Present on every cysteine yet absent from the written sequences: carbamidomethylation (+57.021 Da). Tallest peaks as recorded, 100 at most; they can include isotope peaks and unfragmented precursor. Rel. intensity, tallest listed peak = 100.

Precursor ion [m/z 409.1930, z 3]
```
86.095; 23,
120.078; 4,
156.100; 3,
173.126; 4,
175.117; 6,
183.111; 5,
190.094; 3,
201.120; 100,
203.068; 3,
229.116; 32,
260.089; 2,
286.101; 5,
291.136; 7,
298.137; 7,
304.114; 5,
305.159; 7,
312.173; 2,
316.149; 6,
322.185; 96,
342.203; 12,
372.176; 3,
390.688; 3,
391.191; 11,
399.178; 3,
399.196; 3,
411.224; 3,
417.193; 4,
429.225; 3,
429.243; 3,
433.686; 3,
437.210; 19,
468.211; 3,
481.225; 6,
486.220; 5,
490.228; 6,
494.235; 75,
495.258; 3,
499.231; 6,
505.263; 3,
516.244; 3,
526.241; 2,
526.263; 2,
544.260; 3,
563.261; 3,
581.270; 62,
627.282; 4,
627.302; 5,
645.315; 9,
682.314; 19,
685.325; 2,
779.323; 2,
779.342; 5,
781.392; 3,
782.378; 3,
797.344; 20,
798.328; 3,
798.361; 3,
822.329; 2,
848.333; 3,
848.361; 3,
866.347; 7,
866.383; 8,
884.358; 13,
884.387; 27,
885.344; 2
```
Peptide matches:
* DIISDTSGDFR: 99%
Modifications: none; Molecular formula: C51H80N14O21; Mass error: -4.1 ppm; Bond coverage: 9 of 10; Measured neutral mass: 1224.557 Da; Residues whose order the peaks leave open: D1-I2
Marked peaks: 175.117 = y(1), 322.185 = y(2), 437.210 = y(3), 494.235 = y(4), 581.270 = y(5), 291.136 = y(5)++, 682.314 = y(6), 797.344 = y(7), 399.178 = y(7)++, 884.387 = y(8), 499.231 = y(9)++, 229.116 = b(2), 342.203 = b(3), 429.225 = b(4), 544.260 = b(5), 645.315 = b(6), 305.159 = y(2)-NH3, 563.261 = y(5)-H2O, 779.323 = y(7)-H2O, 866.347 = y(8)-H2O, 433.686 = y(8)-H2O++, 490.228 = y(9)-H2O++, 411.224 = b(4)-H2O, 526.241 = b(5)-H2O, 627.302 = b(6)-H2O, 201.120 = a(2), 203.068 = internal SD, 260.089 = internal SGD, 286.101 = internal SDT-H2O, 298.137 = internal ISD-H2O, 304.114 = internal SDT, 316.149 = internal ISD, 86.095 = immonium L/I, 120.078 = immonium F

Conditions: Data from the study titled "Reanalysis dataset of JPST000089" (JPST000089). Sample from Homo sapiens. Peptides were identified with three search engines combined by a search-engine-independent score at 1% false discovery rate. Runs appear to be repeated analyses of one cell line without experimental groups. Enzyme used for proteolysis: trypsin. Run on TripleTOF 5600.